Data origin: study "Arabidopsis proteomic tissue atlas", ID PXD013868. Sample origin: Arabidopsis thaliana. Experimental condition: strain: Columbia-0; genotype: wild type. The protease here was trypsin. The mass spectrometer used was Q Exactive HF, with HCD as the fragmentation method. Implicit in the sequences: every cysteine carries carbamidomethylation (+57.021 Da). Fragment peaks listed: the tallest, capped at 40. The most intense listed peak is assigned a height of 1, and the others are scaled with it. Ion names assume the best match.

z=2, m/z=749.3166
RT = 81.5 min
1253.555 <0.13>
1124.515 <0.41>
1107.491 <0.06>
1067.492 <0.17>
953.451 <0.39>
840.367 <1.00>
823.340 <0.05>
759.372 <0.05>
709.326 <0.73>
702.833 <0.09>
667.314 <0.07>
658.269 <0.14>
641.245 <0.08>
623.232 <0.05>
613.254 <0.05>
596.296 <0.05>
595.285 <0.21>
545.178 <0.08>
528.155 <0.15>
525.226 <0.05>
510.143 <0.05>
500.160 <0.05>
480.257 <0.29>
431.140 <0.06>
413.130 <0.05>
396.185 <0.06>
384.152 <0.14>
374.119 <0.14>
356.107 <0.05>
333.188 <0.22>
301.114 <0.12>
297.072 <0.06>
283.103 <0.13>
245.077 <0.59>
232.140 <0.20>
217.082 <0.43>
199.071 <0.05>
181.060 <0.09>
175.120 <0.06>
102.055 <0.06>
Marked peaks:
- y_7, 840.367
- y_6, 709.326
- b_2, 245.077
- a_2, 217.082
- y_10, 1124.515
- y_8, 953.451
- y_4, 480.257
- y_3, 333.188
- y_5, 595.285
- y_2, 232.140
- y_9, 1067.492
- b_5-NH3, 528.155
- b_6, 658.269
- b_3, 374.119
- y_11, 1253.555
- internal-EGN-H2O, 283.103
- internal-EGN, 301.114
- b_5, 545.178
- b_6-NH3, 641.245
- immonium E, 102.055
- b_4, 431.140
- y_10-NH3, 1107.491
- y_1, 175.120
- b_4-H2O, 413.130
- b_3-H2O, 356.107
- y_7-NH3, 823.340
Proposed peptides:
1. DEEGNLMNDFTGR [0.99]
Monoisotopic mass: 1496.6202 Da
Error: -1.0 ppm
Explained intensity: 87%
Bonds covered: 11 of 12
Neutral mass: 1496.619 Da
Order not shown by the fragments: D1-E2